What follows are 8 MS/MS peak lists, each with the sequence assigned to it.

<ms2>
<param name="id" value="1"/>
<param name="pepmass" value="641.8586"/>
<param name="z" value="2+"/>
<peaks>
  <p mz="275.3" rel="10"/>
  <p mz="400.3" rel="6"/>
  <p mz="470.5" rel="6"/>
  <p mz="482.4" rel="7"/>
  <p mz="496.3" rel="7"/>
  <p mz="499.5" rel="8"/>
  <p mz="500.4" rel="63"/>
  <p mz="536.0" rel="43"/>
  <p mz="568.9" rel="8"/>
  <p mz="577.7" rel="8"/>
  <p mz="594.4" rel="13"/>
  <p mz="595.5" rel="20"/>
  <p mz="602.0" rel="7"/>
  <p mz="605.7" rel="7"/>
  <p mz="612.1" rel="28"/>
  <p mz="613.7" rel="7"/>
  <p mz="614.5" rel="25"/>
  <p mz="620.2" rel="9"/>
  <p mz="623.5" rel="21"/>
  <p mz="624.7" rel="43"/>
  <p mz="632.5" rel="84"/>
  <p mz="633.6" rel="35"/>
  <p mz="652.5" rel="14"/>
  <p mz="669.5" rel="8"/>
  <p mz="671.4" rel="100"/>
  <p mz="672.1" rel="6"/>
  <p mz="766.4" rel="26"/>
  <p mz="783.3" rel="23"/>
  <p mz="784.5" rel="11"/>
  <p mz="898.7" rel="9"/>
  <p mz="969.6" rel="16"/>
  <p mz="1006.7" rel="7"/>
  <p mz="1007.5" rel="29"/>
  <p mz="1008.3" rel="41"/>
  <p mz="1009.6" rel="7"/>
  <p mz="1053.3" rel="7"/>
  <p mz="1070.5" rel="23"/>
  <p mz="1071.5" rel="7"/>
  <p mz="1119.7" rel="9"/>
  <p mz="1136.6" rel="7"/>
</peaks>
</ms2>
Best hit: VITANIGNPQQK
Confidence: firm, 99%
Molecular formula: C55H95N17O18 | Error: -1.1 ppm
Fragment ions: 275.3: y2; 499.5: b5; 500.4: y4; 536.0: y10^2; 594.4: b6-18; 595.5: b6-17; 614.5: y5; 632.5: precursor-18^2; 652.5: b7-17; 669.5: b7; 671.4: y6; 766.4: b8-17 or y7-18; 783.3: b8; 898.7: y8; 969.6: y9; 1008.3: b10; 1070.5: y10; 1071.5: y10 iso1; 1119.7: b11-17; 1136.6: b11

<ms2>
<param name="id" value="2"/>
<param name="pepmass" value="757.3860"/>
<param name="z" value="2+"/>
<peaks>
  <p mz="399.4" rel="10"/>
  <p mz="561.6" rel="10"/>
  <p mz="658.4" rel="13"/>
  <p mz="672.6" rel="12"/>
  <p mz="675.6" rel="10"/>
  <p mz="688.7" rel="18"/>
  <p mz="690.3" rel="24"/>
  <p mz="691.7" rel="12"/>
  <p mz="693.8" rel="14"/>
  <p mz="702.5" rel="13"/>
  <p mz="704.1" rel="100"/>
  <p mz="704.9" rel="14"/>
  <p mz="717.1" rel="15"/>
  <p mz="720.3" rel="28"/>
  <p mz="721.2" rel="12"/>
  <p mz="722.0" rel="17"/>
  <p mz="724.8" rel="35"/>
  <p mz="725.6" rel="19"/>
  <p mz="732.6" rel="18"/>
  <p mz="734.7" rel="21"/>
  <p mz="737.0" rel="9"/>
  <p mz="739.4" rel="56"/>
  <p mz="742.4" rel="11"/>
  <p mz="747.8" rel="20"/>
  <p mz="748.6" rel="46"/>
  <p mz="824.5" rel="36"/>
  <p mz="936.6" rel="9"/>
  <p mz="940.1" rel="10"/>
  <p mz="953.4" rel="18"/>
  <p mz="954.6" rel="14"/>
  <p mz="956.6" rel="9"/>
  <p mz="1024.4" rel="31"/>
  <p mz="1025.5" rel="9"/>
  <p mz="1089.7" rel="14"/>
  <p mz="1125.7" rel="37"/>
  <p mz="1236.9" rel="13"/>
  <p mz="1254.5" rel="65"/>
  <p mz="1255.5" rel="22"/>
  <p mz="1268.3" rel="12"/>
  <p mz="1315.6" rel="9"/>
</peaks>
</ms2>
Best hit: MKETAESYLGGTVK
Confidence: firm, 99%
Molecular formula: C65H108N16O23S | Error: +5.3 ppm
Fragment ions: 690.3: b6; 720.3: y7-17; 721.2: y7-17 iso1; 748.6: precursor-18^2; 824.5: y8; 953.4: y9; 1024.4: y10; 1025.5: y10 iso1; 1125.7: y11; 1254.5: y12; 1255.5: y12 iso1; 1268.3: b12

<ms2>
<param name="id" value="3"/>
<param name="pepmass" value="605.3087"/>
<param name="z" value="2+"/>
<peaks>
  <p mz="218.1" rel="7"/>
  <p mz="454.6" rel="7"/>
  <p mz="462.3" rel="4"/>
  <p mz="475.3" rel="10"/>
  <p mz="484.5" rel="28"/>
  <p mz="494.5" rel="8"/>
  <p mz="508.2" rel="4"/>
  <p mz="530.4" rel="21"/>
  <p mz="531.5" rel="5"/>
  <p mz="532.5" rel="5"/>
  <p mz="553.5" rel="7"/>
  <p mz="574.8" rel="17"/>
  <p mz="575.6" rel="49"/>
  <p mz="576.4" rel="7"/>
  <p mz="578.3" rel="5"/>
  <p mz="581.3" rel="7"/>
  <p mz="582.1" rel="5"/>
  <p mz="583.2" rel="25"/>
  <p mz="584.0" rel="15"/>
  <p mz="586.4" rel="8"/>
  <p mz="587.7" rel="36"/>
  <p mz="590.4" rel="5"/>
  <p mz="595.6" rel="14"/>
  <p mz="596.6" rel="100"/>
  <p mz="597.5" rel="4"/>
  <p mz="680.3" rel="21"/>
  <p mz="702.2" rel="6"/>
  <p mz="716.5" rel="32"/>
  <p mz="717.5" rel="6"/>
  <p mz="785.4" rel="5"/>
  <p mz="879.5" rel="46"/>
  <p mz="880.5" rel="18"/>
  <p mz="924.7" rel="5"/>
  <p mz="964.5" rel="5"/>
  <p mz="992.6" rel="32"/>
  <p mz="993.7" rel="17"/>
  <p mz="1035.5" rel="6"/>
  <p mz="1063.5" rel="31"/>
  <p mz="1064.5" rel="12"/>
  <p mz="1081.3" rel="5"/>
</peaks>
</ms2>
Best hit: [Acetyl]-SREDSVYLAK
Confidence: firm, 98%
Molecular formula: C52H84N14O19 | Error: -0.7 ppm
Fragment ions: 218.1: y2; 494.5: y4; 530.4: b4; 531.5: b4 iso1; 596.6: precursor-18^2; 680.3: y6; 716.5: b6; 717.5: b6 iso1; 879.5: b7; 880.5: b7 iso1; 924.7: y8; 964.5: a8; 992.6: b8; 993.7: b8 iso1; 1063.5: b9; 1064.5: b9 iso1

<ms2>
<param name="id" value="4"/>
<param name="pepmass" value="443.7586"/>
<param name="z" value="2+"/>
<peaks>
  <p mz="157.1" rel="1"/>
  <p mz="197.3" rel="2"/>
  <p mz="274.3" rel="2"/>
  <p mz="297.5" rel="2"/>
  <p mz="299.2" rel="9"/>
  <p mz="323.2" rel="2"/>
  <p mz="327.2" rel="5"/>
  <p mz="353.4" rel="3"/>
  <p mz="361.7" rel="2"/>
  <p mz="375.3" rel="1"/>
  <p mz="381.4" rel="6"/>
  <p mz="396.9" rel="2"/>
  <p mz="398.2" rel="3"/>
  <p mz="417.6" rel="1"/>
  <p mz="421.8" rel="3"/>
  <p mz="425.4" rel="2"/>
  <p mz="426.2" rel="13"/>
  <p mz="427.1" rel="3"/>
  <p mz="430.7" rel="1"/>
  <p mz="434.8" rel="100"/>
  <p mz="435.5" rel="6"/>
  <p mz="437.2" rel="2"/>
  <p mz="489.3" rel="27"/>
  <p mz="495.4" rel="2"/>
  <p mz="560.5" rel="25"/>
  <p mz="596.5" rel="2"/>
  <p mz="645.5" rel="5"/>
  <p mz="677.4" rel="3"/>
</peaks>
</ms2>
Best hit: QLGVNTVR
Confidence: firm, 98%
Molecular formula: C37H67N13O12 | Error: -0.6 ppm
Fragment ions: 274.3: y2; 299.2: b3; 375.3: y3; 381.4: b4-17; 398.2: b4; 434.8: precursor-18^2; 489.3: y4; 596.5: b6-17; 645.5: y6

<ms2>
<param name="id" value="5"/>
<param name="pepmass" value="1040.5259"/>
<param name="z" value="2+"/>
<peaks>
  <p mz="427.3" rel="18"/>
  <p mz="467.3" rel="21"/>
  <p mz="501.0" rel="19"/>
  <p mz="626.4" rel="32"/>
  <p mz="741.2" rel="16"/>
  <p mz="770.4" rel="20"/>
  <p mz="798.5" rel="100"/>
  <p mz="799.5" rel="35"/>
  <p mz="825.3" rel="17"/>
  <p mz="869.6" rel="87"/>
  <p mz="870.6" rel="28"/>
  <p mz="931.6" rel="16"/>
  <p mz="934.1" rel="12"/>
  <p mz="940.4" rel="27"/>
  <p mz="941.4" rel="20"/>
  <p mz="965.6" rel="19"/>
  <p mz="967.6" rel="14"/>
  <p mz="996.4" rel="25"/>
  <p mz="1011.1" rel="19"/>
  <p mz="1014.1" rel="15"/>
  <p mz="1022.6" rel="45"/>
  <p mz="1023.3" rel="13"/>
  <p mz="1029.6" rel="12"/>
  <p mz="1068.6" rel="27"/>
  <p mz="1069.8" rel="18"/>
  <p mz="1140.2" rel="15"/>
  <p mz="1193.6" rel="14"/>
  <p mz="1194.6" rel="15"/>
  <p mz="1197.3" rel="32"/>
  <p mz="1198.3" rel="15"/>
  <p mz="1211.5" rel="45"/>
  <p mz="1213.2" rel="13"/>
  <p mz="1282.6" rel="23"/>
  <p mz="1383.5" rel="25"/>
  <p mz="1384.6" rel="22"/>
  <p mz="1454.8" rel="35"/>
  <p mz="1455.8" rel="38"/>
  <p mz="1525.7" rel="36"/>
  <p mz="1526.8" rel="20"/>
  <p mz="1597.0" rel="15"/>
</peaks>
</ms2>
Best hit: AAAQAAAAAGEEGAAAPAEEKPK
Confidence: firm, 99%
Molecular formula: C87H142N26O33 | Error: +6.7 ppm
Fragment ions: 467.3: b6-17; 501.0: y4; 626.4: b8; 798.5: y7; 799.5: y7 iso1; 825.3: y18-18^2; 869.6: y8; 870.6: y8 iso1; 934.1: y20^2; 940.4: y9; 941.4: y9 iso1; 967.6: b22^2; 1068.6: y11; 1069.8: y11 iso1; 1140.2: b14; 1193.6: b15-18; 1194.6: b15-17; 1197.3: y12; 1198.3: y12 iso1; 1211.5: b15; 1282.6: b16; 1383.5: y14; 1384.6: y14 iso1; 1454.8: y15; 1455.8: y15 iso1; 1525.7: y16; 1526.8: y16 iso1

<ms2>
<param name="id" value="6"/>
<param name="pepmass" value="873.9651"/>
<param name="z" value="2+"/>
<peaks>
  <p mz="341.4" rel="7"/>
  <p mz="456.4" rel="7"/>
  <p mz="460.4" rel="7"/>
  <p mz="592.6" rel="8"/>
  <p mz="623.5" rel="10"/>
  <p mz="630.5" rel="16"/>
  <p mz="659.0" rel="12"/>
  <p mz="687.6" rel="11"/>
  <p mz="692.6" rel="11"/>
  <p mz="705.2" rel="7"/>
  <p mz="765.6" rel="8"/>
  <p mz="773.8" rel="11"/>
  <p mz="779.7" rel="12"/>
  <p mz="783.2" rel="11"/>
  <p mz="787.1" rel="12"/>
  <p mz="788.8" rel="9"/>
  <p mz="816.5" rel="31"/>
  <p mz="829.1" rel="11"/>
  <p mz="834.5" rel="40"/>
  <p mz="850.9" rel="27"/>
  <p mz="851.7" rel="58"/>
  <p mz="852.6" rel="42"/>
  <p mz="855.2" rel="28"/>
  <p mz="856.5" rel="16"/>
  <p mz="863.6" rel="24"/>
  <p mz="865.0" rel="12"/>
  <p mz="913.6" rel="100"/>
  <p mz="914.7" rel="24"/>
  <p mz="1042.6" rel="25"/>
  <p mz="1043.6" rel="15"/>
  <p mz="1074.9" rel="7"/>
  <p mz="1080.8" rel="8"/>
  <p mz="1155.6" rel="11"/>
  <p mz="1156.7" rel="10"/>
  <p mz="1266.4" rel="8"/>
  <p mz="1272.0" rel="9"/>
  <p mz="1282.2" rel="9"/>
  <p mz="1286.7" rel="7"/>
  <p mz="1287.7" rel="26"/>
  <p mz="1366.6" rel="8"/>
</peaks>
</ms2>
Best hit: SLYIDLEPNVIDEVK
Confidence: good, 90%
Molecular formula: C79H127N17O27 | Error: +4.0 ppm
Fragment ions: 460.4: b4-17; 692.6: y12^2; 705.2: b6; 816.5: y7; 834.5: b7; 865.0: precursor-18^2; 913.6: y8; 914.7: y8 iso1; 1042.6: y9; 1043.6: y9 iso1; 1155.6: y10

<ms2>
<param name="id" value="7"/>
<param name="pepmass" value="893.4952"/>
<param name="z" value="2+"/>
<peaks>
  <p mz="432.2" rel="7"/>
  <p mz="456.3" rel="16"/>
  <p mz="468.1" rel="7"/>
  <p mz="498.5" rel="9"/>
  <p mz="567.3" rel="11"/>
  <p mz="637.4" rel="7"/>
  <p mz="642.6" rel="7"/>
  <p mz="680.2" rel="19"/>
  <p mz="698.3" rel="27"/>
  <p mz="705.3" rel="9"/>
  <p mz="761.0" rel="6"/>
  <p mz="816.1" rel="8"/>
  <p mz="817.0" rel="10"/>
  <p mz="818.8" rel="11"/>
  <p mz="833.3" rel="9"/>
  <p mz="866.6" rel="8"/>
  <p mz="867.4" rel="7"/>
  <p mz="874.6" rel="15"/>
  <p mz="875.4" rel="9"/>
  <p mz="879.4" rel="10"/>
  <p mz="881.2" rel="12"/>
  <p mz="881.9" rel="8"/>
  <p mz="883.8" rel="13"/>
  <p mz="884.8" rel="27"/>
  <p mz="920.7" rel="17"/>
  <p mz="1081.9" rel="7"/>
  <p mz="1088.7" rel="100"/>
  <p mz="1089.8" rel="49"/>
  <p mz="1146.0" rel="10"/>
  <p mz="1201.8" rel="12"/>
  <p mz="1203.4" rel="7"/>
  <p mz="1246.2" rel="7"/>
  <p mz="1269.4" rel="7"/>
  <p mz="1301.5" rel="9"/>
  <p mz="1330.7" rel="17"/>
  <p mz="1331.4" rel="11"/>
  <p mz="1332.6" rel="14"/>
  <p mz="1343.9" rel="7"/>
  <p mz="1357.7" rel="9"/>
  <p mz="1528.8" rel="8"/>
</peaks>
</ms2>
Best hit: GDLGIEIPASQVFLAQK
Confidence: good, 90%
Molecular formula: C81H132N20O25 | Error: +4.8 ppm
Fragment ions: 456.3: b5; 567.3: b6-18; 680.2: b7-18; 698.3: b7; 705.3: y6; 833.3: y7; 866.6: b9; 884.8: precursor-18^2; 920.7: y8; 1088.7: y10; 1089.8: y10 iso1; 1201.8: y11; 1330.7: y12

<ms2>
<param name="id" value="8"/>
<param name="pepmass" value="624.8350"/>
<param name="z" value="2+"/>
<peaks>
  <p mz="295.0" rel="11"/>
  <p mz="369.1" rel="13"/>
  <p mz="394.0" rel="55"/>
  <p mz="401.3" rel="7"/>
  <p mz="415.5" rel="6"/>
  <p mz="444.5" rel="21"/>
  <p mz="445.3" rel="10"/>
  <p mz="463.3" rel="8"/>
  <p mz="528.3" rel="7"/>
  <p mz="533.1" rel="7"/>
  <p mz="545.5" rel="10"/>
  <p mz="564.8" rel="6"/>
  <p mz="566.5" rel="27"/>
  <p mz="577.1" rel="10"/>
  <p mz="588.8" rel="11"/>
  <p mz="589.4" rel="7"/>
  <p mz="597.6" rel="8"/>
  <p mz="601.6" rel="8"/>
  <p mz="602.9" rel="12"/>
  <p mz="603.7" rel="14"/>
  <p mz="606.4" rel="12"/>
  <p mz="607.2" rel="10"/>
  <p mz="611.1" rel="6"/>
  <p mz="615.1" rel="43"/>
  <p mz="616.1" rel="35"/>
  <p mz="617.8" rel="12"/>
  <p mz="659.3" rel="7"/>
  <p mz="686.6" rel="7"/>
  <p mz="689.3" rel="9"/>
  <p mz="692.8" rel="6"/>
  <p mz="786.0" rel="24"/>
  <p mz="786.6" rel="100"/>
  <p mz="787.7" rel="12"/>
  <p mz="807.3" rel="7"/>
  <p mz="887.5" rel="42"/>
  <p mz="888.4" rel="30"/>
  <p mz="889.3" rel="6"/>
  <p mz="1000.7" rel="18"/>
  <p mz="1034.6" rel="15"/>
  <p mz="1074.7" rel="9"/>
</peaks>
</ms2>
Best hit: FTITPGSEQIR
Confidence: good, 90%
Molecular formula: C55H89N15O18 | Error: +3.6 ppm
Fragment ions: 394.0: y7^2; 444.5: y8^2; 445.3: b4-18; 463.3: b4; 528.3: y4-17; 545.5: y4; 589.4: a6; 686.6: b7-18; 689.3: y6; 786.6: y7; 787.7: y7 iso1; 887.5: y8; 888.4: y8 iso1; 1000.7: y9; 1074.7: b10

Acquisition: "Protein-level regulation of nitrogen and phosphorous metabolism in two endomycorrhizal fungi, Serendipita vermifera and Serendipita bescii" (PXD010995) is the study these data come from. Source species: Serendipita vermifera MAFF 305830. Cleavage enzyme: trypsin. MS2 resolution: low (0.5 m/z tolerance).